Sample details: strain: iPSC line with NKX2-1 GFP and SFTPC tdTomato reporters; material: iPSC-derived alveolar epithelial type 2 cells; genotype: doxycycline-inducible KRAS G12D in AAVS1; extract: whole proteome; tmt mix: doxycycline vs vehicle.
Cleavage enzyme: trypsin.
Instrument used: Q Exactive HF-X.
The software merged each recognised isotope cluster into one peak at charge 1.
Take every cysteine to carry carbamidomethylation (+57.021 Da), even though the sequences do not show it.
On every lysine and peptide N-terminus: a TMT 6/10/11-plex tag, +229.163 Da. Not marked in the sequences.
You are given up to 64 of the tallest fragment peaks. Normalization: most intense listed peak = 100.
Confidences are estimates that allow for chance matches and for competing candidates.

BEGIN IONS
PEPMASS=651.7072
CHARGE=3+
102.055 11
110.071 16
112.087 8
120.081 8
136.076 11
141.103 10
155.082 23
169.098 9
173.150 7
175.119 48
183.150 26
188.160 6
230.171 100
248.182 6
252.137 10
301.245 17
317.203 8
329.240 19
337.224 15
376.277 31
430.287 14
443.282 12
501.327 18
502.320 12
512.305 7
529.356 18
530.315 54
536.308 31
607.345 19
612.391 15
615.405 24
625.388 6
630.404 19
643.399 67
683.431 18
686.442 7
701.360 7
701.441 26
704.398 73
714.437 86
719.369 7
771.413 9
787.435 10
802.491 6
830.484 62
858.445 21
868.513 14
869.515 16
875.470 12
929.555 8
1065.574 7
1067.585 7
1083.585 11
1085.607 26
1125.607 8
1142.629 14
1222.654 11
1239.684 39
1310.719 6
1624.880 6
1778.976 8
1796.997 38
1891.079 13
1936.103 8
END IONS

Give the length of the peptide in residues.
Number of residues: 17.

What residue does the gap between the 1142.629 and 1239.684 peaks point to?
Measured gap 97.055 versus residue mass 97.053: a match to proline (P).

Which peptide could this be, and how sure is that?
VNSLAPGPISGTEGLRR
Probability: 99%

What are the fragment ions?
230.171 whole tag | 714.437 b5 | 643.399 b4 | 530.315 b3 | 175.119 y1 | 1239.684 y12 | 1085.607 y10 | 615.405 a4 | 155.082 internal PG | 858.445 y8-NH3 | 329.240 b1 | 501.327 y4 | 301.245 a1 | 868.513 b7 | 1142.629 y11 | 443.282 b2 | 875.470 y8 | 502.320 a3 | 102.055 immonium E | 1222.654 y12-NH3 | 252.137 internal PGP | 141.103 internal AP-CO | 771.413 y7-NH3 | 169.098 internal AP | 1125.607 y11-NH3 | 112.087 immonium R-NH3 | 686.442 a5 | 512.305 b3-H2O | 1310.719 y13 | 1624.880 y16 | 625.388 b4-H2O